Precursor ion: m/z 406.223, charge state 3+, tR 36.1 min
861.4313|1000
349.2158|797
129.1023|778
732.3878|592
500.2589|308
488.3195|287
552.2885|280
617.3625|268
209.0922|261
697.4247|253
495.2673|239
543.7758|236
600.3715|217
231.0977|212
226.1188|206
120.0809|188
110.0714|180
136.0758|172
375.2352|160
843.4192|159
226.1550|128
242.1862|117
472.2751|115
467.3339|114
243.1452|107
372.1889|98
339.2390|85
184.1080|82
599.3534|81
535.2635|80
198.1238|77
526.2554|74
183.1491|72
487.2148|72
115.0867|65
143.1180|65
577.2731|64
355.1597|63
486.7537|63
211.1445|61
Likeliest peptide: INKEDELRTV
Est. probability: 0.99
Close rivals: none close
Calculated mass: 1215.6459 Da; Intensity explained: 42%; Bond coverage: 7 of 9; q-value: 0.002; Protein: NAD kinase 2, mitochondrial (NADK2, Q4G0N4); Taxon: Homo sapiens; Measured neutral mass: 1215.647 Da
Peak annotations: 861.4313 y7, 732.3878 y6, 488.3195 y4, 552.2885 y9 2+, 617.3625 y5, 495.2673 y8 2+, 543.7758 y9-NH3 2+, 375.2352 y3, 843.4192 y7-H2O, 372.1889 int NKE, 599.3534 y5-H2O, 487.2148 int NKED, 486.7537 y8-NH3 2+

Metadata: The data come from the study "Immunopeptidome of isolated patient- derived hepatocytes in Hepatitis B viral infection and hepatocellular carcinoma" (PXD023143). In terms of species, the sample is from Homo sapiens. Sample details: extract: HLA-I bound peptides (immunoprecipitation). Data were acquired on peptides that had not been treated with a protease. Measured on Orbitrap Fusion Lumos (HCD).